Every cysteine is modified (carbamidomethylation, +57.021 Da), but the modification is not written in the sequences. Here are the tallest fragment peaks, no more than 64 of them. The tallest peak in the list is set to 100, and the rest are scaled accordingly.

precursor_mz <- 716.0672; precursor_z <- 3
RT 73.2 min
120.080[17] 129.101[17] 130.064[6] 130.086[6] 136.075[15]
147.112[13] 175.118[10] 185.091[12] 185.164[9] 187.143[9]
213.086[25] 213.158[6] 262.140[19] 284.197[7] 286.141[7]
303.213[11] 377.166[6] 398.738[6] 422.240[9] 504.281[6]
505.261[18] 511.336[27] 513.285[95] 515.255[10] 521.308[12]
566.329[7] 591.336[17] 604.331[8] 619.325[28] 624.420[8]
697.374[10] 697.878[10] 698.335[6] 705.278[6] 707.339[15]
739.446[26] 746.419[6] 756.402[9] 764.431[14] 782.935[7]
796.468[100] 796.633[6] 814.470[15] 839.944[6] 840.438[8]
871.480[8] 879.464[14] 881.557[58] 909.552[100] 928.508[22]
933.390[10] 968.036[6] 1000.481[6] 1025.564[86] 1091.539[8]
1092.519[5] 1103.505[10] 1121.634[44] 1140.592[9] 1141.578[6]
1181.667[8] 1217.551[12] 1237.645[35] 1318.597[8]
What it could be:
1. RLVAAIDGLPDPGGPLVKDDK: near certain
Molecular formula: C95H160N26O30 | Monoisotopic mass: 2145.1794 Da | Mass error: +0.2 ppm | Intensity explained: 73% | Backbone bonds with an ion: 14 of 20 | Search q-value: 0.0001 | Protein: TPM domain-containing protein (KIW84_064017, A0A9D4WBK9) | Species: Pisum sativum | Neutral mass: 2145.180 Da | Residues the ladder does not order: R1-A5, P15-L16
Assigned peaks:
m/z 147.112: y1
m/z 262.140: y2
m/z 377.166: y3
m/z 505.261: y4
m/z 604.331: y5
m/z 814.470: y7
m/z 928.508: y9
m/z 1025.564: y10
m/z 513.285: y10²⁺
m/z 1140.592: y11
m/z 1237.645: y12
m/z 619.325: y12²⁺
m/z 511.336: b5
m/z 624.420: b6
m/z 739.446: b7
m/z 796.468: b8
m/z 398.738: b8²⁺
m/z 909.552: b9
m/z 1121.634: b11
m/z 129.101: y1-H2O
m/z 130.086: y1-NH3
m/z 504.281: y10-H2O²⁺
m/z 881.557: a9
m/z 185.091: PD-CO internal
m/z 185.164: LV-CO internal
m/z 213.086: PD internal
m/z 213.158: LV internal
m/z 284.197: LVA internal
m/z 286.141: IDG internal
m/z 422.240: PGGPL internal
m/z 521.308: PGGPLV internal

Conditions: The analysed material came from Lathyrus oleraceus. Conditions of this sample: material: chloroplast membrane fraction; extract: sucrose gradient membrane fraction, in-gel tryptic digest. Digestion was done with trypsin. Run on Orbitrap Eclipse.